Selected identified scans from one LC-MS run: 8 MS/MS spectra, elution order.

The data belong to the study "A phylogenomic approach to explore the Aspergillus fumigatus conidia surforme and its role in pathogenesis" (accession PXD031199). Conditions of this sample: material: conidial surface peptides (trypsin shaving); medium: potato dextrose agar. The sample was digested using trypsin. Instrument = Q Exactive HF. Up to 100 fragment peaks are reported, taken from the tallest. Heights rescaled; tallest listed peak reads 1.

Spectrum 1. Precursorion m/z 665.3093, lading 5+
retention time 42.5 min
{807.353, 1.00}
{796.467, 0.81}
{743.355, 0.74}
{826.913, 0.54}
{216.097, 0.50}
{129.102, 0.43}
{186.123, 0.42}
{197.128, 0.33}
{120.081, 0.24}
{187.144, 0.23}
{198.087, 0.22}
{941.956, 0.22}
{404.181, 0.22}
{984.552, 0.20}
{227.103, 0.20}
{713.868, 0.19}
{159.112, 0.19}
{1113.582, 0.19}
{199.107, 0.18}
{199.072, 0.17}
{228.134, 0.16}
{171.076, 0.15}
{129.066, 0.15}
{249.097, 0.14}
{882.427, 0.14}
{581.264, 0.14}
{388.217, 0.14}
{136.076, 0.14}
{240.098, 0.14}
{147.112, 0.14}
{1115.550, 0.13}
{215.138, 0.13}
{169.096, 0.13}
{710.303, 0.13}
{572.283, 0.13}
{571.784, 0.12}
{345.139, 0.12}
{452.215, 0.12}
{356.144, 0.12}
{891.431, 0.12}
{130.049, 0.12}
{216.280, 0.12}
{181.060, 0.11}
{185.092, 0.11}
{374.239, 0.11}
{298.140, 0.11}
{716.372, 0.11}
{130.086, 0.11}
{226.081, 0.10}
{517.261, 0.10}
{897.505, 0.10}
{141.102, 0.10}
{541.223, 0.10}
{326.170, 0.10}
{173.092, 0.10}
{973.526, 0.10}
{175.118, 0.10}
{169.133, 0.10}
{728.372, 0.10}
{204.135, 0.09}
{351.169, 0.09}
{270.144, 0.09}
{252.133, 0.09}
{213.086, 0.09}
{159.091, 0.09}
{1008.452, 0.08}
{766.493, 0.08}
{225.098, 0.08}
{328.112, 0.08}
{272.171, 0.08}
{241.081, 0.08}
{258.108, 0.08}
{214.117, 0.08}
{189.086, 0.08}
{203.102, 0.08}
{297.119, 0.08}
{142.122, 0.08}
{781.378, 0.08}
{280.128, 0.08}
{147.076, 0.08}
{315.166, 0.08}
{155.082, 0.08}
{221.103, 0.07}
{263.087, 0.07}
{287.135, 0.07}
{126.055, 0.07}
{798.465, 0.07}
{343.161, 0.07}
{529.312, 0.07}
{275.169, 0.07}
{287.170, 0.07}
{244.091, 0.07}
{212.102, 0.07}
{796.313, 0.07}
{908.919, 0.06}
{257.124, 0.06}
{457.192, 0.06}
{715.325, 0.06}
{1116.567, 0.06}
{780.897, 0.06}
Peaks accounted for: 147.11: y1+; 204.14: y2+; 351.17: y3+; 452.22: y4+; 581.26: y5+; 710.30: y6+; 807.35: y7+; 404.18: y7++; 129.10: y1-H2O+; 130.09: y1-NH3+; 186.12: y2-H2O+; 287.17: y3-CH4SO+; 388.22: y4-CH4SO+; 517.26: y5-CH4SO+; 743.36: y7-CH4SO+; 199.07: b2-H2O+; 298.14: b3-H2O+; 541.22: b5-H2O+; 908.92: b15-NH3++; 1008.45: b17-NH3++; 189.09: a2+; 120.08: imm. F
Possible peptides: {"ESVQDLHSEKKM[+15.9949]FEEQANQQIPEETM[+15.9949]GK": "strong"}
PTMs: oxidation on M12 and oxidation on M26; Chemical formula: C138H220N38O53S2; Theoretical neutral mass: 3321.5129 Da; Precursor error: -0.8 ppm; Matched intensity: 32%; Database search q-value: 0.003

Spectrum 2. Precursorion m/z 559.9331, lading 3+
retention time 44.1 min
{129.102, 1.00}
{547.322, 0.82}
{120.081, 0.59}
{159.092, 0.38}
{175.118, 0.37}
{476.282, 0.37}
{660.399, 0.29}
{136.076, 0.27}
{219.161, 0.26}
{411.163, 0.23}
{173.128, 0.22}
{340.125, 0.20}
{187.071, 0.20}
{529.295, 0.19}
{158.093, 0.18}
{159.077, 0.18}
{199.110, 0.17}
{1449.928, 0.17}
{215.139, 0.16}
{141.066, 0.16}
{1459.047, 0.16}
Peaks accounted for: 175.12: y1+; 476.28: y4+; 547.32: y5+; 660.40: y6+; 340.13: b3+; 411.16: b4+; 158.09: y1-NH3+; 215.14: int TL; 120.08: imm. F
Possible peptides: {"SDHAFSGNDSLATLSR": "strong"}
PTMs: none; Chemical formula: C69H108N22O27; Theoretical neutral mass: 1676.7754 Da; Precursor error: +1.2 ppm; Matched intensity: 49%; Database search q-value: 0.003

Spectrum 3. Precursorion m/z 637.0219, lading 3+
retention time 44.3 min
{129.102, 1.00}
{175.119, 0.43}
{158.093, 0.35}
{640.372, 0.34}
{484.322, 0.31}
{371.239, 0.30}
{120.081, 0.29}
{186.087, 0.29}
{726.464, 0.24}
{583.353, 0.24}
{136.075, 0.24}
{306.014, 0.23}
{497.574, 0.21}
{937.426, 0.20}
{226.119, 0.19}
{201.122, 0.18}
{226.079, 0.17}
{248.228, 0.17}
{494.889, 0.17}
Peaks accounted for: 175.12: y1+; 371.24: y3+; 484.32: y4+; 726.46: y6+; 583.35: b5+; 640.37: b6+; 158.09: y1-NH3+; 120.08: b2-NH3++
Possible peptides: {"RVLVDGPSTEENKIVPR": "strong"}
PTMs: none; Chemical formula: C82H141N25O27; Theoretical neutral mass: 1908.0429 Da; Precursor error: +0.5 ppm; Matched intensity: 45%; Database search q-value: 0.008

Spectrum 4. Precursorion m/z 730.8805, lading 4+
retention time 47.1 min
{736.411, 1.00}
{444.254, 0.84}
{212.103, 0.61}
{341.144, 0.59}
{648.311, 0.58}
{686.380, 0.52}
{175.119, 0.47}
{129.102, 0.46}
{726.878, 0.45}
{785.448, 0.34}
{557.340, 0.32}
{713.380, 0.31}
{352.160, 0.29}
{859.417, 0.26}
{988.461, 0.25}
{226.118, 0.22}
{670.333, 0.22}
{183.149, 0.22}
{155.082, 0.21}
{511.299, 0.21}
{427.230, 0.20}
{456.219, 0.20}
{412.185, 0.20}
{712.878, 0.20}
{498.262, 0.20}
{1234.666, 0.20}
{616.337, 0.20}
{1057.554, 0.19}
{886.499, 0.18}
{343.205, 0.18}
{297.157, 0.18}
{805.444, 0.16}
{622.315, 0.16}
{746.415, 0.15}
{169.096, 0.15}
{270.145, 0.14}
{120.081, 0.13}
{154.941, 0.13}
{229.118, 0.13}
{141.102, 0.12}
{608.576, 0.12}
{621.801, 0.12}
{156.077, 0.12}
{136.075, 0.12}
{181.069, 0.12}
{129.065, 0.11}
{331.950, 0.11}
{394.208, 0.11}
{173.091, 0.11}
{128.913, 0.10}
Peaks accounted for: 175.12: y1+; 444.25: y4+; 557.34: y5+; 686.38: y6+; 785.45: y7+; 886.50: y8+; 1057.55: y10+; 456.22: b4+; 621.80: b13++; 670.33: b14++; 726.88: b15++; 427.23: y4-NH3+; 270.15: int PAT; 341.14: int PNE; 622.32: int PIPNEA
Possible peptides: {"SPRDARGSASGSLPIPNEAGNTVEIPATR": "strong"}
PTMs: none; Chemical formula: C121H202N40O44; Theoretical neutral mass: 2919.4799 Da; Precursor error: +4.5 ppm; Matched intensity: 38%; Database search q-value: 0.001

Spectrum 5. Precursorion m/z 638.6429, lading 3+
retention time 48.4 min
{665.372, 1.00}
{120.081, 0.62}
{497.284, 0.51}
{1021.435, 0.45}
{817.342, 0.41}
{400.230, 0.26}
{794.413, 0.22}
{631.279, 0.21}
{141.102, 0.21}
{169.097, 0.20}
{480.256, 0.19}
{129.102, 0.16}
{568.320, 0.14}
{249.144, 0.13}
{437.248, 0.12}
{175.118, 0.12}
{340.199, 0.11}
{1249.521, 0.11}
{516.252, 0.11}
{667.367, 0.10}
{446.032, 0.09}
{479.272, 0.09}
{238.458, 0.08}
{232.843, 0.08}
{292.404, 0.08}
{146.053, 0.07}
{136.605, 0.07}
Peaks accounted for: 175.12: y1+; 400.23: y4+; 497.28: y5+; 249.14: y5++; 568.32: y6+; 665.37: y7+; 794.41: y8+; 516.25: b4+; 631.28: b5+; 817.34: b7+; 1021.44: b9+; 480.26: y5-NH3+; 141.10: int PA-CO; 169.10: int PA; 120.08: imm. F
Possible peptides: {"PRFDDADFGVEPAPPGAR": "very strong"}
PTMs: none; Chemical formula: C85H124N24O27; Theoretical neutral mass: 1912.9068 Da; Precursor error: +0.0 ppm; Matched intensity: 80%; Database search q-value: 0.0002

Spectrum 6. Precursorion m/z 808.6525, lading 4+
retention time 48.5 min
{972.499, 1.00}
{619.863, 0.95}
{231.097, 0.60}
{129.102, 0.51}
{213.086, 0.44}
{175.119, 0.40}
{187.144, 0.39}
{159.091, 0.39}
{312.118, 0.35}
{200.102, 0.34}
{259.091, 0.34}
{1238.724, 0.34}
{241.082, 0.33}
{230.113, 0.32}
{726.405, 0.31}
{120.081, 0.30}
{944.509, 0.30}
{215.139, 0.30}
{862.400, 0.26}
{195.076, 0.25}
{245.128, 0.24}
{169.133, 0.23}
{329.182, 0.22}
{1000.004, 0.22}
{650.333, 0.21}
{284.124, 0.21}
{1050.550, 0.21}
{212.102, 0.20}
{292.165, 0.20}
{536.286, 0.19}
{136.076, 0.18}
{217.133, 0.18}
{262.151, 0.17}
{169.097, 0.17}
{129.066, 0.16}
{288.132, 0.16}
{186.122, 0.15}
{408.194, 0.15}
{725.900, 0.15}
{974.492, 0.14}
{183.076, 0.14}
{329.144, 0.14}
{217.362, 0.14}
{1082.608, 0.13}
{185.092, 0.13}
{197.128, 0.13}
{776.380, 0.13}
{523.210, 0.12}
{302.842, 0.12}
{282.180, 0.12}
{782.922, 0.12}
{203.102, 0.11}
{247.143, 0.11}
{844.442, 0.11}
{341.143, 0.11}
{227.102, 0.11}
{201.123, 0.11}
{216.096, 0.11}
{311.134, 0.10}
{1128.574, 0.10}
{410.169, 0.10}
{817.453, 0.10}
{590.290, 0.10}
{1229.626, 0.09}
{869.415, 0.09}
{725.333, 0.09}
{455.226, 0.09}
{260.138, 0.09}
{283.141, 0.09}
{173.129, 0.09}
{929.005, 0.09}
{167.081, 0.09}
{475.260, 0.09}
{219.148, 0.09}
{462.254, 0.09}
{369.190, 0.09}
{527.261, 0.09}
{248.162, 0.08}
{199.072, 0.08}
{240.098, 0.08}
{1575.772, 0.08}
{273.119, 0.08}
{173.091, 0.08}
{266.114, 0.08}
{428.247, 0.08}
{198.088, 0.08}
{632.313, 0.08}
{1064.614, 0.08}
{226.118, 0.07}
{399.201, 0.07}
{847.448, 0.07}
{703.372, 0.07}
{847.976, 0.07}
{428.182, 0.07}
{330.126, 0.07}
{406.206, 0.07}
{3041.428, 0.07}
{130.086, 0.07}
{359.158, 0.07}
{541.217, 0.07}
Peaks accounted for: 175.12: y1+; 1238.72: y11+; 619.86: y11++; 725.90: y13++; 782.92: y14++; 1050.55: y18++; 259.09: b2+; 330.13: b3+; 241.08: b2-H2O+; 312.12: b3-H2O+; 541.22: b5-H2O+; 231.10: a2+; 282.18: int PAL; 284.12: int DPA; 311.13: int EAQ-H2O; 329.14: int EAQ; 406.21: int YKN; 455.23: int KNPD; 536.29: int PFYK; 120.08: imm. F; 136.08: imm. Y
Possible peptides: {"EEAQTETQSQPFYKNPDPALVTSPRLER": "strong"}
PTMs: none; Chemical formula: C140H219N39O49; Theoretical neutral mass: 3230.5844 Da; Precursor error: -1.1 ppm; Matched intensity: 30%; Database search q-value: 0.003

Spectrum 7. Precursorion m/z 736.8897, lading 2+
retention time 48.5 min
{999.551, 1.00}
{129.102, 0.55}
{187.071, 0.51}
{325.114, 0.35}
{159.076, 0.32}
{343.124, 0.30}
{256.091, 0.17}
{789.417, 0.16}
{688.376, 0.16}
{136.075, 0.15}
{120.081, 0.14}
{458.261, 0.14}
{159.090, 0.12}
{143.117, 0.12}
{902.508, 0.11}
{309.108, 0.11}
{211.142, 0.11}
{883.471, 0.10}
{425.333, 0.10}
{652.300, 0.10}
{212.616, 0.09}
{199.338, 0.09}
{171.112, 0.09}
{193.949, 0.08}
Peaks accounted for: 688.38: y7+; 789.42: y8+; 902.51: y9+; 999.55: y10+; 187.07: b2+; 256.09: b3-H2O+; 343.12: b4-H2O+; 159.08: a2+; 211.14: int IP
Possible peptides: {"DASSIPLTGSLANAR": "strong"}
PTMs: none; Chemical formula: C61H105N19O23; Theoretical neutral mass: 1471.7631 Da; Precursor error: +1.2 ppm; Matched intensity: 55%; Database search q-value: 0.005

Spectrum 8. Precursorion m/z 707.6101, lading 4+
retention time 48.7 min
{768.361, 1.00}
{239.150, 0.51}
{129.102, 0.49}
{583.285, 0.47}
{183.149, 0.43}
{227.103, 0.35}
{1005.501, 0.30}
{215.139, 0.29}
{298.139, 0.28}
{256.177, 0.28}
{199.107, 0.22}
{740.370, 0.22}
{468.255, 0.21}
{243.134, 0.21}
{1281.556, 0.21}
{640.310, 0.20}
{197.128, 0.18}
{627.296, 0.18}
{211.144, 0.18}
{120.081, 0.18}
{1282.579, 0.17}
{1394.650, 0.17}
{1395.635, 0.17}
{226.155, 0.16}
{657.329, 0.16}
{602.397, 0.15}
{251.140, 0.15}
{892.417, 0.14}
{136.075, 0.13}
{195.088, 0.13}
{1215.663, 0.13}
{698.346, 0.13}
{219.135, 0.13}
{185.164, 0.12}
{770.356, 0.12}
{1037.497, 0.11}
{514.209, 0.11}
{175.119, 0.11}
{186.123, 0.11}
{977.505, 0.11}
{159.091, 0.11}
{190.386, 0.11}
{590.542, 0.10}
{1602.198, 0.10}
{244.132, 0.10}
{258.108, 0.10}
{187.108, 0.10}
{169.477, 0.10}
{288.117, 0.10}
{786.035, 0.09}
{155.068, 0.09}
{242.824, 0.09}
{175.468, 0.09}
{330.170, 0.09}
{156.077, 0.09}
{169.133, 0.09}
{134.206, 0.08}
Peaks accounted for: 219.14: y2+; 256.18: b2+; 468.26: b4+; 583.29: b5+; 640.31: b6+; 768.36: b7+; 1281.56: b12+; 1394.65: b13+; 239.15: b2-NH3+; 120.08: b2-NH3++; 1037.50: b19-H2O++; 740.37: a7+; 288.12: int EAS; 298.14: int PEA; 627.30: int PEASEL; 698.35: int PKQEQS
Possible peptides: {"VRPDDGQPEASELPKQEQSHGLPLIS": "strong"}
PTMs: none; Chemical formula: C121H195N35O43; Theoretical neutral mass: 2826.4148 Da; Precursor error: -1.2 ppm; Matched intensity: 41%; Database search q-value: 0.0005